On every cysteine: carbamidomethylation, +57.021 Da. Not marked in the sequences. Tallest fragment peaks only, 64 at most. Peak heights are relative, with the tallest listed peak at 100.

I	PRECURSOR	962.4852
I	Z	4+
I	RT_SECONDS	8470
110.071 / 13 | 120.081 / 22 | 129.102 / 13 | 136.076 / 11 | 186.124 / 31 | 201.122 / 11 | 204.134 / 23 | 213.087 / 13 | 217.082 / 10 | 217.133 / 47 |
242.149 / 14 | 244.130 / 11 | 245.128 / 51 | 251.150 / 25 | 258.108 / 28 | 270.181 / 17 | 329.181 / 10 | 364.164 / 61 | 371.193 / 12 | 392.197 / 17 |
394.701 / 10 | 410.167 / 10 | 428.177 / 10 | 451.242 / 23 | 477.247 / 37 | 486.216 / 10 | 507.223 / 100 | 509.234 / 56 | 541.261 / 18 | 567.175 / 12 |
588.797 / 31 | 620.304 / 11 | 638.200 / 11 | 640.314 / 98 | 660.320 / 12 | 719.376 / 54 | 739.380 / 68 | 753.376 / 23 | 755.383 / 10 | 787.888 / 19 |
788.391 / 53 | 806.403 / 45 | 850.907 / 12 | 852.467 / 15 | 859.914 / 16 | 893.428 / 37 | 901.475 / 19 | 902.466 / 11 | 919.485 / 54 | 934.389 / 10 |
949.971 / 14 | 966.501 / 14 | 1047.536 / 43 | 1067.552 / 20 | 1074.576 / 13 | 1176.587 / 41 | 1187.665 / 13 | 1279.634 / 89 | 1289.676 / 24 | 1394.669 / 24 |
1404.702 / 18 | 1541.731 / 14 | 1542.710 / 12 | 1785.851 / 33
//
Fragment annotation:
110.071 imm(H)
120.081 imm(F)
129.102 y1-H2O
136.076 imm(Y)
186.124 y2-H2O
201.122 internal LS
204.134 y2
213.087 internal DP
217.082 internal DT
217.133 internal PF-CO
242.149 internal LQ
244.130 internal SGV
245.128 internal PF
251.150 b2
258.108 internal QE
270.181 internal GVL
329.181 internal SLQ
364.164 y3
371.193 internal LQE
392.197 internal PFF
394.701 b7-H2O^2
410.167 internal FFD
428.177 internal PDTN
451.242 b8-H2O^2
477.247 y4
486.216 internal QELD
507.223 internal PFFD
509.234 b4
541.261 internal PDTNI
588.797 b10^2
640.314 y5
719.376 b6
739.380 y6
753.376 b13^2
787.888 b14-H2O^2
788.391 b7-H2O
806.403 b7
852.467 y7
859.914 b16-H2O^2
893.428 y15^2
901.475 b8-H2O
919.485 b8
949.971 y16^2
966.501 y8
1047.536 b9
1067.552 y9
1176.587 b10
1279.634 y11
1289.676 b11
1394.669 y12
1404.702 b12
1541.731 y13
1785.851 y15
Best candidate: HLEEPLSLQELDTSSGVLLPFFDPDTNIVYLCGK
Confidence: 0.99
Monoisotopic mass: 3845.9074 Da | Mass error: +1.1 ppm | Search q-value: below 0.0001 | Protein match: Coronin-1A (Coro1a, O89053) | Precursor neutral mass: 3845.912 Da | Order taken from the database: H1-L2, P5-L6, S14-L18, P20-F21, P24-D25, G33-K34

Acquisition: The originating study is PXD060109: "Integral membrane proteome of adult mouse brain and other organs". In terms of species, the sample is from Mus musculus. Sample details: genotype: wild type; material: spleen; extract: integral membrane fraction (carbonate-extracted); time: adult. enzyme=trypsin.